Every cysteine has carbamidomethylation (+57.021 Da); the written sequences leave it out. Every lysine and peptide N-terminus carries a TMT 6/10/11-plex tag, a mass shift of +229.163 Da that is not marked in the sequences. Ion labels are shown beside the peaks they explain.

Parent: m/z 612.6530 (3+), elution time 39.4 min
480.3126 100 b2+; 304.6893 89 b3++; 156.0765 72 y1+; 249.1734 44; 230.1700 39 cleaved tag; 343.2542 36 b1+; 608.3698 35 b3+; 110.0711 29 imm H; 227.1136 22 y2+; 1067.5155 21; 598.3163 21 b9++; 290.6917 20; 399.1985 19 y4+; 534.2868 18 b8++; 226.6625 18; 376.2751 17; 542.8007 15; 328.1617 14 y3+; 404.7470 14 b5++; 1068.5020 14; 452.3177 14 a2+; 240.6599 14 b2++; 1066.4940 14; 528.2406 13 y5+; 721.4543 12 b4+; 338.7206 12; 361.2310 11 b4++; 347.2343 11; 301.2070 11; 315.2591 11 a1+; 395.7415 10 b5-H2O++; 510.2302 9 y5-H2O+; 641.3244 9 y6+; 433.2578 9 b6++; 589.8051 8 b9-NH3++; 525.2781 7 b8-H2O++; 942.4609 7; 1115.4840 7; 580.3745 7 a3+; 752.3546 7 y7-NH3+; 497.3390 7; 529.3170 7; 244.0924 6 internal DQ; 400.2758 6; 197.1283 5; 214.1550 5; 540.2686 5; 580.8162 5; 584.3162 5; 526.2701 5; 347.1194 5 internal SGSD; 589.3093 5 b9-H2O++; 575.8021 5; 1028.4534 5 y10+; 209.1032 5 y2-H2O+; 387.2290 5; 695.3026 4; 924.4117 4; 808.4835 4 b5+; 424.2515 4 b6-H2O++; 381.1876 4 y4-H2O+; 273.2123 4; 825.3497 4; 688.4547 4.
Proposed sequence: LHQLSGSDQLEATAH, probability 99%
Modifications: only the fixed ones
Monoisotopic mass: 1834.9376 Da
Precursor error: -0.2 ppm
Explained intensity: 70%
Bonds covered: 13 of 14
Taxon: Mus musculus
Neutral mass: 1834.937 Da
Peptide ends: one end was not made by the enzyme

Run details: The study covers Homo sapiens and Mus musculus. Sample conditions: method: TMT isobaric labelling, high pH reversed-phase fractionation, nanoLC-MS/MS DDA; fraction: fraction 10. Protease for the digest: trypsin. MS2 fragmentation method: HCD.